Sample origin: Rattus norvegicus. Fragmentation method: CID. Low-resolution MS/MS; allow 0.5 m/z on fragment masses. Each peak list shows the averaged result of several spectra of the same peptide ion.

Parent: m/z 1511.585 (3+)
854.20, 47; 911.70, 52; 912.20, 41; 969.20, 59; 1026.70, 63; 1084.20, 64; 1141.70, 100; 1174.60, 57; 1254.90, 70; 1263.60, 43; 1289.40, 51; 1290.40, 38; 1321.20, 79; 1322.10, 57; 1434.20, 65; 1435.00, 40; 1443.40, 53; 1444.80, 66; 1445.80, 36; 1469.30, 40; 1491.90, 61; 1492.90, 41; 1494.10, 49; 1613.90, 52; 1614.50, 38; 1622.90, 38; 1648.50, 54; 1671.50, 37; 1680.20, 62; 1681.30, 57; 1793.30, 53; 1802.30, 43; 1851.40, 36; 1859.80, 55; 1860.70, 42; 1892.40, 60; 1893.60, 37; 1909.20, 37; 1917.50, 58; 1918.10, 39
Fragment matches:
1141.70	y19^2+
1321.20	y22^2+
1444.80	y12
1680.20	y28^2+
1892.40	b16
1917.50	y32^2+
1859.80	y31^2+
1648.50	b14
1443.40	y24^2+
1289.40	b11
1802.30	y30^2+
1263.60	y21^2+
1918.10	b32^2+
1290.40	b11 isotope
1622.90	y27^2+
1893.60	b16 isotope
1445.80	y12 isotope
Likeliest peptide: VKLDEDDDEDDEDDEDDEDDDDDDFDEEETEEKVPVKK - 90%
Modified residues: none | Formula: C181H266N42O94 | Theoretical neutral mass: 4531.7325 Da | Explained intensity: 44% | Bond coverage: 11 of 37 | Protein match: Nucleophosmin (Npm1, P13084) | Protein positions: 156-193 | Organism: Rattus norvegicus